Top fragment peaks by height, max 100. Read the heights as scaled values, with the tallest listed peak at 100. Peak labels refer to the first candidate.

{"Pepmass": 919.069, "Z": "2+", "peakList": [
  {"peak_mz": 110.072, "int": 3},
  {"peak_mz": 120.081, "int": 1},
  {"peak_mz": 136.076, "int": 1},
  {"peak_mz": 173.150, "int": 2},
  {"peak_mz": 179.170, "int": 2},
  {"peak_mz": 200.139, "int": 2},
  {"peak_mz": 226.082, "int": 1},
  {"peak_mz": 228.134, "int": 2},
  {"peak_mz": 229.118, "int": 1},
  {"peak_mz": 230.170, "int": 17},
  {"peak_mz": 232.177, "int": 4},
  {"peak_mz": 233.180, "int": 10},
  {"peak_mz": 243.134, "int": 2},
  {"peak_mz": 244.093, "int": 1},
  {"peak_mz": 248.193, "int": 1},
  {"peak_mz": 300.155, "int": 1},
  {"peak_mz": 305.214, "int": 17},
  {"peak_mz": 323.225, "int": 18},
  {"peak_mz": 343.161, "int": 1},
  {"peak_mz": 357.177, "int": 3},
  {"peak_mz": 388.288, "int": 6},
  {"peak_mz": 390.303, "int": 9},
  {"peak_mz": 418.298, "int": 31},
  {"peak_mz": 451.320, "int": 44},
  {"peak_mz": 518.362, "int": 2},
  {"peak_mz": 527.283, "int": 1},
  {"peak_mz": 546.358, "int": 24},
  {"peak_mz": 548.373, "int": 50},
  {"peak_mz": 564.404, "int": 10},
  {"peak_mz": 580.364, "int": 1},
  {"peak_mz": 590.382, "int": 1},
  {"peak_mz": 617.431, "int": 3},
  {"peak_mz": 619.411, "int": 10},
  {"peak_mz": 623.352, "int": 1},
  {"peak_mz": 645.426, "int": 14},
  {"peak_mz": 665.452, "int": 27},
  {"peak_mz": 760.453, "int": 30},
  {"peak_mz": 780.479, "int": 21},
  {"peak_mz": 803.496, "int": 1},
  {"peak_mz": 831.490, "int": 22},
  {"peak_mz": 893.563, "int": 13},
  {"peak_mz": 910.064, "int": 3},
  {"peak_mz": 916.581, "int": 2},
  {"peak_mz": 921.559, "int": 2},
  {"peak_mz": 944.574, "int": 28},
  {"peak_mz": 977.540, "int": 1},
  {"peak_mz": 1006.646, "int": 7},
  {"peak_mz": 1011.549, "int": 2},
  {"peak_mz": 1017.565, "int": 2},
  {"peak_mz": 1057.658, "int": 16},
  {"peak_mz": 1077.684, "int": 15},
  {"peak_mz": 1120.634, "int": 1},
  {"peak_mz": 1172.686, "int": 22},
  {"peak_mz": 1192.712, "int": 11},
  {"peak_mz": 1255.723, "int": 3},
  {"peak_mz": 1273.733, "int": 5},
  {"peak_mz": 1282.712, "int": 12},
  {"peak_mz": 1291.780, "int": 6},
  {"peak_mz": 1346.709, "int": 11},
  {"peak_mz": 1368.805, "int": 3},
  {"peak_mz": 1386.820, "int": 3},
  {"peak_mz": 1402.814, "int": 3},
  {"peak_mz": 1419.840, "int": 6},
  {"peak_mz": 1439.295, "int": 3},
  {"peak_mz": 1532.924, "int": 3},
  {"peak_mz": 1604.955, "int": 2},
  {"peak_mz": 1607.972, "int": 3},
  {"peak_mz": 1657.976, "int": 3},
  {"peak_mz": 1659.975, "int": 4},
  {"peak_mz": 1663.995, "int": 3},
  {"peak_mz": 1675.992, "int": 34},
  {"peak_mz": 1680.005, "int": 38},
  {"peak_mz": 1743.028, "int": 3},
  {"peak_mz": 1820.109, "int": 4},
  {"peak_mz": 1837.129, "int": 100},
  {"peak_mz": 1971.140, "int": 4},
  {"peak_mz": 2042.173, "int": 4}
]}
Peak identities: 451.320 y1, 564.404 y2, 665.452 y3, 780.479 y4, 893.563 y5, 1006.646 y6, 1077.684 y7, 1192.712 y8, 1291.780 y9, 1419.840 y10, 418.298 b1, 546.358 b2, 645.426 b3, 760.453 b4, 831.490 b5, 944.574 b6, 1057.658 b7, 1172.686 b8, 1273.733 b9, 1386.820 b10, 1402.814 y10-NH3, 1255.723 b9-H2O, 1368.805 b10-H2O, 390.303 a1, 518.362 a2, 617.431 a3, 803.496 a5, 916.581 a6, 910.064 prec-H2O 2+, 1837.129 prec, 200.139 internal QV-CO, 228.134 internal QV, 229.118 internal ID, 300.155 internal DAL, 343.161 internal QVD, 305.214 whole tag
Possible identities:
1. [TMTpro]-LQVDALIDTLK[TMTpro], 99%
Mods: a TMTpro tag on the N-terminus and a TMTpro tag on K11
Formula: C71[13C]14H147N15[15N]4O24
Intensity explained: 65%
Cleavages seen: 10 of 10
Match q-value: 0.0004
Source protein: Unconventional myosin-XVIIIa isoform X1 (MYO18A, A0A9F5J1H4)
Residues: 1041-1051
Taxon: Python bivittatus
Measured neutral mass: 1836.123 Da

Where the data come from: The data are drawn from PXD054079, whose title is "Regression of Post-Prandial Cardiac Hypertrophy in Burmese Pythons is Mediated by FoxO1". Taxon: Python bivittatus. The sample: material: heart ventricle tissue; mixed: pooled feeding timepoints (TMT multiplex). Protease used: trypsin. Data were collected on Q Exactive HF-X. Fragment peaks have been charge-reduced to 1+ wherever their charge could be determined.